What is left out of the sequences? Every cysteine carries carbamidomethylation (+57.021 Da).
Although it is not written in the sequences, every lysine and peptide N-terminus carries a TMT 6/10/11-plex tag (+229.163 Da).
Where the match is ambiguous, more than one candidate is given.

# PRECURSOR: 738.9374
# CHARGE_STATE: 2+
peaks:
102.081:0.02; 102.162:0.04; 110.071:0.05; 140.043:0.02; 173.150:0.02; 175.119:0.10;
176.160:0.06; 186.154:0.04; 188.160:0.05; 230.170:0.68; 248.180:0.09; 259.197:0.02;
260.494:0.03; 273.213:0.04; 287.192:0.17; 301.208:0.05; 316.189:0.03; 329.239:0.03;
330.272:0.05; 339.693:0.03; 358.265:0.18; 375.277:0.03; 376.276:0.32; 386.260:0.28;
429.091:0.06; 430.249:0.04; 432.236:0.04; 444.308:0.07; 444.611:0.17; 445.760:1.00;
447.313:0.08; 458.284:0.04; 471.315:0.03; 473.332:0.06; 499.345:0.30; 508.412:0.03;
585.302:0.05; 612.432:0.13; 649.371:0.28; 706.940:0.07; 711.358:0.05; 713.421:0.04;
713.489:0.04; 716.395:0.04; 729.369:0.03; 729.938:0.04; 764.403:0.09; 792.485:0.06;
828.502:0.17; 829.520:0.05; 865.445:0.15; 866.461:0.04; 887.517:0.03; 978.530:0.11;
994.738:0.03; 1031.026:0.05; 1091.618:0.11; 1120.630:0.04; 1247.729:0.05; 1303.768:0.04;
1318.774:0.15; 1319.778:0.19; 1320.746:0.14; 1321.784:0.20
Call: GVLLTDGSEK
Match confidence: almost certain, 99%
Also possible: none
Theoretical neutral mass: 1475.8601 Da
Mass error: +0.1 ppm
Protein's organism: Rattus norvegicus
Observed mass: 1475.860 Da
Stretches of unproven order: G7-E9
Ions assigned:
230.170: tag ion
259.197: a1
287.192: b1
358.265: a2
376.276: y1
386.260: b2
499.345: b3
612.432: b4
649.371: y4
729.938: parent-18^2+
764.403: y5
828.502: b6
865.445: y6
978.530: y7
1091.618: y8

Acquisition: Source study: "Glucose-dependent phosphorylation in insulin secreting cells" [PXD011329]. The sample was sourced from Rattus norvegicus. Sample conditions: strain: INS-1E; material: cell lysate; medium: Krebs-Ringer bicarbonate HEPES buffer; multiplexed conditions: high glucose 16.7 mM and low glucose 2.5 mM at 5, 30 and 60 min. Proteins were cut into peptides with trypsin. Acquisition was done on LTQ Orbitrap Elite.